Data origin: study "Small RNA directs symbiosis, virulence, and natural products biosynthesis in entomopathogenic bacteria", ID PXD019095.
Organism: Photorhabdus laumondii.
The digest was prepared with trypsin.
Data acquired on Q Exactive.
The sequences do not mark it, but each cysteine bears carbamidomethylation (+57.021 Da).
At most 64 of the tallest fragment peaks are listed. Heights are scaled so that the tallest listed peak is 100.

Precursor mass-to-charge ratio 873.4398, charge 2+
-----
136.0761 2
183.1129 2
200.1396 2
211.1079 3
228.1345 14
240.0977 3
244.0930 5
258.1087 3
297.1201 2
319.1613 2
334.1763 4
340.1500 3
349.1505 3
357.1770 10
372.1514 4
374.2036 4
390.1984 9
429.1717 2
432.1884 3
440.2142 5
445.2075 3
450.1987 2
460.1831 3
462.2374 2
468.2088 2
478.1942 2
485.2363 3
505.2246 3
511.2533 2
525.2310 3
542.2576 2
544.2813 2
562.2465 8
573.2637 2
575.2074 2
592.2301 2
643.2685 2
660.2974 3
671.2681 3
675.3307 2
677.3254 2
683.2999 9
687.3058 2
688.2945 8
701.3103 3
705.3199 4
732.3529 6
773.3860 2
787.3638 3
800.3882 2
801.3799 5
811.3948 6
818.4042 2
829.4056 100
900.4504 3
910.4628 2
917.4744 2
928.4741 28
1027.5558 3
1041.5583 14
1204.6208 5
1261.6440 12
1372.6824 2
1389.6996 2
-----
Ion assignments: 136.0761 is Imm-Y, 200.1396 is a2, 211.1079 is b2-NH3, 228.1345 is b2, 240.0977 is int(EQ-H2O), 244.0930 is int(NE), 258.1087 is int(EQ), 319.1613 is y3, 334.1763 is int(GYI), 340.1500 is b3-NH3, 349.1505 is int(QGY), 357.1770 is b3, 372.1514 is int(NEQ), 390.1984 is y4, 429.1717 is int(NEQG), 440.2142 is int(PGLGD), 462.2374 is int(QGYI), 468.2088 is b4-NH3, 478.1942 is int(EQGY), 485.2363 is b4, 505.2246 is y5, 511.2533 is int(PGLGDA), 525.2310 is b5-NH3, 542.2576 is b5, 562.2465 is y6, 675.3307 is y7, 677.3254 is a6, 687.3058 is b6-H2O, 688.2945 is b6-NH3, 705.3199 is b6, 732.3529 is y8, 800.3882 is b7-H2O, 801.3799 is b7-NH3, 811.3948 is y9-H2O, 818.4042 is b7, 829.4056 is y9, 900.4504 is b8-NH3, 910.4628 is y10-H2O, 917.4744 is b8, 928.4741 is y10, 1041.5583 is y11, 1204.6208 is y12, 1261.6440 is y13, 1372.6824 is y14-NH3, 1389.6996 is y14
Proposed sequence: LNEQGYIVPGLGDAGDK 0.99
Modified residues: none | Molecular formula: C76H120N20O27 | Monoisotopic mass: 1744.8632 Da | Share of listed intensity explained: 86% | Backbone bonds with an ion: 13 of 16 | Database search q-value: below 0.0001 | Observed mass: 1744.865 Da